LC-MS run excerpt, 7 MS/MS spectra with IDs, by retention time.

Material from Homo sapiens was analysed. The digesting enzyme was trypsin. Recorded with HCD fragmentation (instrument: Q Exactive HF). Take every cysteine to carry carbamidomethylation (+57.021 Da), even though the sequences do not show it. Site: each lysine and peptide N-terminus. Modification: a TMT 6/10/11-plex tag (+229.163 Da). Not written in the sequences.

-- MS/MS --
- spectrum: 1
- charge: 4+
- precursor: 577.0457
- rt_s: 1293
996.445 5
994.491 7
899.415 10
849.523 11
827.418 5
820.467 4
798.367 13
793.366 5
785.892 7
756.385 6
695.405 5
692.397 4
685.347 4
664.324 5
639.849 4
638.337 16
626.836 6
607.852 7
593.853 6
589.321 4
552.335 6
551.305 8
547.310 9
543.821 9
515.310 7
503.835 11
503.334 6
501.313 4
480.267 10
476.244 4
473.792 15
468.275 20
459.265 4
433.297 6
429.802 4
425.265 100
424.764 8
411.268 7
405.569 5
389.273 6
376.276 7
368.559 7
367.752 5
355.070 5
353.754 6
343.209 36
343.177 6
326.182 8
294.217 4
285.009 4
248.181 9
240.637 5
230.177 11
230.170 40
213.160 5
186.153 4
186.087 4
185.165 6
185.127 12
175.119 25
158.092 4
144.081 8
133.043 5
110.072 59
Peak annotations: y1 +R 175.12, y3 +PA 343.21, y4 +H 480.27, y4 2+ 240.64, y5 +A 551.31, y6 +S 638.34, y7 +C 798.37, y8 +T 899.42, b1 2+ +K 294.22, b2 2+ +F 367.75, b3 +D 849.52, b3 2+ 425.27, b4 2+ +P 473.79, b5 2+ +M(ox) 547.31, b7 2+ +GQ 639.85, y1-NH3 158.09, y3-NH3 326.18, int GQ 186.09, imm H 110.07, imm C(cam) 133.04, cleaved tag 230.17
Sequence: KFDPM(ox)GQQTCSAHPAR, 99%

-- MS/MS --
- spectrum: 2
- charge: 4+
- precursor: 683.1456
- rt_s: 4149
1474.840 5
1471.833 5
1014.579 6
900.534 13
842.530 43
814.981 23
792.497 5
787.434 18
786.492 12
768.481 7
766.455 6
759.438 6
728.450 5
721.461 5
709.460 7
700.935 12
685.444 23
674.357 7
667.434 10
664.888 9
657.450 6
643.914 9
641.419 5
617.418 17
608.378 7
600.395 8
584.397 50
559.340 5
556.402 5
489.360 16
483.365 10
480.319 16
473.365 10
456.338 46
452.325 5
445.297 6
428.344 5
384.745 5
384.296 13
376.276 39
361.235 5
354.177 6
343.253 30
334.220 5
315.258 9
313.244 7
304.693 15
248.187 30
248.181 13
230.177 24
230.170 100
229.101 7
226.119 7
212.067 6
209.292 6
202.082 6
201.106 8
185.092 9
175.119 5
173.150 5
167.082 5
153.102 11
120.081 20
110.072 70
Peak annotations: y1 +K 376.28, y2 +I 489.36, y3 +Q 617.42, y5 +PQ 842.53, y6 2+ +K 600.40, y7 2+ +S 643.91, y8 2+ +N 700.94, y9 2+ +M 766.46, y10 2+ +P 814.98, b1 +L 343.25, b2 +L 456.34, b3 +Q 584.40, b4 +T 685.44, b5 +T 786.49, b6 +N 900.53, b7 +N 1014.58, y4-NH3 728.45, b4-H2O 667.43, b5-H2O 768.48, a1 315.26, a2 428.34, a3 556.40, a4 657.45, int SP-H2O 167.08, int SP 185.09, int PM-CO 201.11, int NS 202.08, int PQ 226.12, int PM 229.10, int PQQ 354.18, int SK 445.30, int NSK 559.34, int PMNSK 787.43, cleaved tag 230.17
Sequence: LLQTTNNSPMNSKPQQIK, 99%

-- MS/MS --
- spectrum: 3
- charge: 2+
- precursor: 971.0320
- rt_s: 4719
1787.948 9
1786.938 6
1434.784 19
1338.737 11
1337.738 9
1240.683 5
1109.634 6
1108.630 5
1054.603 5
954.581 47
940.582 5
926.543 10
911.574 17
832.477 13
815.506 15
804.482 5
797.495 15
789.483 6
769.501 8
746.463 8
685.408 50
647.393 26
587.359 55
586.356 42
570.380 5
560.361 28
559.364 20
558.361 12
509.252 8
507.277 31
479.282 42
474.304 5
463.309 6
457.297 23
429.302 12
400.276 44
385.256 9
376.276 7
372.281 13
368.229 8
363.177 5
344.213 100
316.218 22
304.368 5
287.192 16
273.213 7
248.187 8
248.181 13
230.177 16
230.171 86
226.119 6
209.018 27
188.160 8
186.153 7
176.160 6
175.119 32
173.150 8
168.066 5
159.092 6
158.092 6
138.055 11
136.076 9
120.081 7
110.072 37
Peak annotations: y1 +R 175.12, y4 +SVL 474.30, y7 +TTL 789.48, y8 +H 926.54, y9 +Q 1054.60, y10 +W 1240.68, y11 +P 1337.74, y12 +P 1434.78, b1 +N 344.21, b2 +Y 507.28, y1-NH3 158.09, a1 316.22, a2 479.28, int PPWQ 509.25, imm H 110.07, imm Y 136.08, imm W 159.09, cleaved tag 230.17, y11 isotope 1338.74
Sequence: NYPPWQHTTLSVLR, 99%

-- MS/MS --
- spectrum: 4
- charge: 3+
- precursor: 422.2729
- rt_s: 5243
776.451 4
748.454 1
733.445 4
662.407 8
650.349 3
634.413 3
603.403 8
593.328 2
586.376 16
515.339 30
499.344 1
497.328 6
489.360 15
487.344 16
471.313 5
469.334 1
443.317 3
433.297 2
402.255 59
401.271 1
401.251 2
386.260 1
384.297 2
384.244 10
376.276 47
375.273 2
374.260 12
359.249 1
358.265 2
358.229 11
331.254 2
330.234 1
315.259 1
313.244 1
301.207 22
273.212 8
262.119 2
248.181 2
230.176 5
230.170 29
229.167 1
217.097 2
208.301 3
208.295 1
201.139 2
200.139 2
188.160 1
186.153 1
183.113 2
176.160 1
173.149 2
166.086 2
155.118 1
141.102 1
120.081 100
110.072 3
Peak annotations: y1 +K 376.28, y2 +L 489.36, y3 +N 603.40, b1 +A 301.21, b2 +T 402.26, b3 +I 515.34, b4 +F 662.41, b5 +N 776.45, y1-H2O 358.27, y1-NH3 359.25, y3-NH3 586.38, y4-NH3 733.45, b2-H2O 384.24, b3-H2O 497.33, a1 273.21, a2 374.26, a3 487.34, a4 634.41, a5 748.45, int FN 262.12, imm F 120.08, cleaved tag 230.17
Sequence: ATIFNLK, 99%

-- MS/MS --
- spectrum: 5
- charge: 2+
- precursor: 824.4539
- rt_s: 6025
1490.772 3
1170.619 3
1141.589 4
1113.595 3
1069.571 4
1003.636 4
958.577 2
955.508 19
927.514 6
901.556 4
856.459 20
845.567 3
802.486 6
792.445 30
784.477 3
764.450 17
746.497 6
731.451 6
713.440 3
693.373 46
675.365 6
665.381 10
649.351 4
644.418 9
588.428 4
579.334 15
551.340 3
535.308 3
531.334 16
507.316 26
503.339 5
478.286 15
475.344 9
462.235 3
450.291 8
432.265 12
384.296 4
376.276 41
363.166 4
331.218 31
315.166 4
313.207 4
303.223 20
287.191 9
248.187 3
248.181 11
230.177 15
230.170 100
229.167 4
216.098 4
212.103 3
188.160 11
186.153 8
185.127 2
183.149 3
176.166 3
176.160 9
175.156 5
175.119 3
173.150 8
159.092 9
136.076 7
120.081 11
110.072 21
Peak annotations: y1 +K 376.28, y2 +M 507.32, y4 +YW 856.46, y6 +NV 1069.57, y7 +T 1170.62, b1 +T 331.22, b2 +F 478.29, b3 +T 579.33, b4 +N 693.37, b5 +V 792.45, b6 +Y 955.51, b7 +W 1141.59, b4-H2O 675.37, a1 303.22, a2 450.29, a3 551.34, a4 665.38, a5 764.45, a6 927.51, a7 1113.60, int TN 216.10, int TNV 315.17, int FTN 363.17, int FTNV 462.24, imm F 120.08, imm Y 136.08, imm W 159.09, cleaved tag 230.17
Sequence: TFTNVYWMK, 99%

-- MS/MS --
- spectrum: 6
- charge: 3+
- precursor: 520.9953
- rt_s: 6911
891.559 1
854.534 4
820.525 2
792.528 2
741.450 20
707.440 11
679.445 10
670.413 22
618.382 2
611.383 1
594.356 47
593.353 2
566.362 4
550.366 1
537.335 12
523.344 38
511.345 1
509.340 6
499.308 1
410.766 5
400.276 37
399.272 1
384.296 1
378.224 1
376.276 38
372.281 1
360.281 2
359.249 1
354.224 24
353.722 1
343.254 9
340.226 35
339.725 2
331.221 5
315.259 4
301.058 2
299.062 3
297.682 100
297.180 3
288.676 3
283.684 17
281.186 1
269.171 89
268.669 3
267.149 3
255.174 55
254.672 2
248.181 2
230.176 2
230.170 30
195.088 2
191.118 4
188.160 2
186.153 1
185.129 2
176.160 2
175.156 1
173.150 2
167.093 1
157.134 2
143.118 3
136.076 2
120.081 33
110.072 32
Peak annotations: y1 +K 376.28, y2 +F 523.34, y3 +F 670.41, y4 +A 741.45, y5 +L 854.53, b1 +L 343.25, b2 +G 400.28, b3 +H 537.34, b3 2+ 269.17, b4 +G 594.36, b4 2+ 297.68, b5 +L 707.44, b5 2+ 354.22, b6 +L 820.53, b6 2+ 410.77, b7 +A 891.56, b9 2+ +FF 593.35, y1-NH3 359.25, b4-H2O 2+ 288.68, a1 315.26, a2 372.28, a3 509.34, a4 566.36, a5 679.45, a6 792.53, int LA-CO 157.13, int GH-CO 167.09, int LA 185.13, int GH 195.09, imm H 110.07, imm F 120.08, cleaved tag 230.17
Sequence: LGHGLLAFFK, 99%

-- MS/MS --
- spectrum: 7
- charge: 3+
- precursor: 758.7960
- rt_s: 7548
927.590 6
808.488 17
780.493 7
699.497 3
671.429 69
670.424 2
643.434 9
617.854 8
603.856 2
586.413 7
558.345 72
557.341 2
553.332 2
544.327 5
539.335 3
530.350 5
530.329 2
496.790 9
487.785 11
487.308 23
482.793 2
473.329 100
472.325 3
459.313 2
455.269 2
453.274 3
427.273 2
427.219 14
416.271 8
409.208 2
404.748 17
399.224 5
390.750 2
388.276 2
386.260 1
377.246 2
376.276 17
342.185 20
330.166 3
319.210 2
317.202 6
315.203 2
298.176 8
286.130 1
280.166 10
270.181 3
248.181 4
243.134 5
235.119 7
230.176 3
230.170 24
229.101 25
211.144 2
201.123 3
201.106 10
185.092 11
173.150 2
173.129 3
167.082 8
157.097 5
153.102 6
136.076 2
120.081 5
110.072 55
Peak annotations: y1 +K 376.28, y2 +P 473.33, y3 +I 586.41, y4 +L 699.50, y6 +PM 927.59, b1 +S 317.20, b2 +V 416.27, b3 +A 487.31, b4 +A 558.35, b5 +I 671.43, b6 +H 808.49, b6 2+ 404.75, b7 2+ +P 453.27, b8 2+ +S 496.79, b9 2+ +L 553.33, b10 2+ +E 617.85, b8-H2O 2+ 487.79, b9-H2O 2+ 544.33, a2 388.28, a3 459.31, a4 530.35, a5 643.43, a6 780.49, int PS-CO 157.10, int PS-H2O 167.08, int SL-CO 173.13, int PS 185.09, int PM-CO 201.11, int SL 201.12, int IP 211.14, int PM 229.10, int HP 235.12, int LE 243.13, int PSL-H2O 280.17, int PSL 298.18, int SLE 330.17, int IPM 342.19, int PSLE 427.22, int IPML 455.27, imm H 110.07, cleaved tag 230.17
Sequence: SVAAIHPSLEIPMLIPK, 99%